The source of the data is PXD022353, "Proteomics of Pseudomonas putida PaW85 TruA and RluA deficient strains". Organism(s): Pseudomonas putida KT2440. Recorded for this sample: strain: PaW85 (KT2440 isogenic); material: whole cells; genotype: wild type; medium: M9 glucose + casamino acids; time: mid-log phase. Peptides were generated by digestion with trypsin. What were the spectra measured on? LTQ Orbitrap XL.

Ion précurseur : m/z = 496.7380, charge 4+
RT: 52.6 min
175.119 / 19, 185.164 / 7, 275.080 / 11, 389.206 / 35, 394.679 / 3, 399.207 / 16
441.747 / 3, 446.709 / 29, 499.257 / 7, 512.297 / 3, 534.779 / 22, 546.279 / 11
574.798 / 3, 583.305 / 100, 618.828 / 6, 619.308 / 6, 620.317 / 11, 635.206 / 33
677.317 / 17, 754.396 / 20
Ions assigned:
ion	m/z
y1	175.119
y3	399.207
y4	512.297
y6	754.396
y7++	441.747
y8++	499.257
y9++	534.779
y10++	583.305
y10+++	389.206
y11++	618.828
b2	275.080
b6	635.206
y10-NH3++	574.798
Best match: NC[Carbamidomethyl]SSADLAPADKNQLSHR
Confidence in the match: very strong
Modified residues: carbamidomethylation on C2
Precursor error: +0.0 ppm
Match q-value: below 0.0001
Taxon: Pseudomonas putida
Residues whose order the peaks leave open: N1-C2, S3-D6, N13-Q14, S16-H17